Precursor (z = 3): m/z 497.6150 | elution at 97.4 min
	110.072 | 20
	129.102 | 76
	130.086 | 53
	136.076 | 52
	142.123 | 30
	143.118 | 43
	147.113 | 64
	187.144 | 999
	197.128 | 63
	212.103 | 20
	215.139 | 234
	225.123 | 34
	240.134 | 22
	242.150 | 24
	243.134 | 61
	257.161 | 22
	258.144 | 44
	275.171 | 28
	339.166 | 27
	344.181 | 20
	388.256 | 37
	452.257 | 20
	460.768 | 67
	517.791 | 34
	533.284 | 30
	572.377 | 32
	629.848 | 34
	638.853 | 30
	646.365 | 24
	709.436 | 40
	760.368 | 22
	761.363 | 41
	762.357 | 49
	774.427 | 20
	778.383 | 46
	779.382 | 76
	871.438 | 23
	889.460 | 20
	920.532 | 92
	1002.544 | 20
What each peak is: 110.072 (immonium H), 129.102 (y1-18), 130.086 (y1-17), 147.113 (y1), 187.144 (a2), 197.128 (b2-18), 212.103 (int. NP), 215.139 (b2), 225.123 (int. LE-18), 242.150 (int. LQ), 243.134 (int. LE), 257.161 (y2-18), 258.144 (y2-17), 275.171 (y2), 344.181 (b3), 388.256 (y3), 452.257 (y8-17^2+), 460.768 (y8^2+), 517.791 (y9^2+), 533.284 (int. PNHAI), 572.377 (y5), 629.848 (y11-18^2+), 638.853 (y11^2+), 646.365 (int. PNHAIL), 709.436 (y6), 920.532 (y8)
Top candidate: TLELNPNHAILQK 99%
Chemical formula: C66H111N19O20 | Calculated monoisotopic mass: 1489.8253 Da | Precursor mass error: -1.4 ppm | Intensity explained: 82% | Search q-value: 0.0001 | Protein's organism: Helicobacter pylori

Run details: Sample conditions: organism: Helicobacter pylori. The protease used was trypsin.